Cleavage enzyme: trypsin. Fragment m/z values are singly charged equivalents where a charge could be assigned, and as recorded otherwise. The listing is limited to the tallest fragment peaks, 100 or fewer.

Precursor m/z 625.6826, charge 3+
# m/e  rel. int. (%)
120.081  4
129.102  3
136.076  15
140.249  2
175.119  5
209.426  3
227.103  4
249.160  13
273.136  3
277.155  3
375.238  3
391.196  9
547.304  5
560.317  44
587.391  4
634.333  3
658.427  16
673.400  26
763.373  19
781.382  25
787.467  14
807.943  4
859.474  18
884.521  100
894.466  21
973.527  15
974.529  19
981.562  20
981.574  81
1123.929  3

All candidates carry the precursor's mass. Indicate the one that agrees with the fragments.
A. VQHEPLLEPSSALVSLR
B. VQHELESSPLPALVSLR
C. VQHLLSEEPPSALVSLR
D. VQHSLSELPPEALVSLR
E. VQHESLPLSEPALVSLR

D

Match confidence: very strong, 99%
Ions assigned: 884.521 = y8 | 981.574 = y9 | 781.382 = b7 | 894.466 = b8 | 763.373 = b7-H2O | 658.427 = y6 | 787.467 = y7 | 391.196 = b7(2+) | 175.119 = y1 | 547.304 = b5-H2O | 227.103 = internal-PE | 587.391 = y5 | 634.333 = b6-H2O | 375.238 = y3